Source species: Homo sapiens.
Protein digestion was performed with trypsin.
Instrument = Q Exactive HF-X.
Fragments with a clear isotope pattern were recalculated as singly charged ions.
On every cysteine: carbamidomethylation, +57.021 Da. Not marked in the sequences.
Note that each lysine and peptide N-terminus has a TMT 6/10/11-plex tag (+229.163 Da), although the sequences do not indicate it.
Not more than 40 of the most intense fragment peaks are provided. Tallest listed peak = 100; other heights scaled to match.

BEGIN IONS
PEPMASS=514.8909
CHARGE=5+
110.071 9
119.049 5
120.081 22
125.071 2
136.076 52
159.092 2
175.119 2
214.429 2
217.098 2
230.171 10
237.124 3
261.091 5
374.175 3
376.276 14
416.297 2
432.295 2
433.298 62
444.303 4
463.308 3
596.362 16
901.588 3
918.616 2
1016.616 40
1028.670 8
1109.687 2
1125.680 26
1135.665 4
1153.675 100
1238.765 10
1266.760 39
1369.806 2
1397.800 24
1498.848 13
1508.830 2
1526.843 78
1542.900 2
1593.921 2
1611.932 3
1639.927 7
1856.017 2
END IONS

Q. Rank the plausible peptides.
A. NVTKDHIMEIFSTYGK
Chance of being right: 99%
Also possible: none in contention

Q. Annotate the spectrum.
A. 1153.675: b6, 1526.843: b9, 433.298: y2, 136.076: imm Y, 1016.616: b5, 1266.760: b7, 1125.680: a6, 1397.800: b8, 120.081: imm F, 596.362: y3, 376.276: y1, 1498.848: a9, 230.171: tag ion, 1238.765: a7, 110.071: imm H, 1639.927: b10, 261.091: int(ME), 1135.665: b6-H2O, 1611.932: a10, 901.588: b4, 374.175: int(IME), 1856.017: b12-H2O, 1508.830: b9-H2O, 1369.806: a8

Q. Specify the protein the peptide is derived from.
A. RNA-binding protein with serine-rich domain 1 (RNPS1, Q15287), residues 171 to 186.

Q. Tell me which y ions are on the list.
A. y1, y2 and y3.

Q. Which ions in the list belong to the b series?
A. b4, b5, b6, b7, b8, b9 and b10.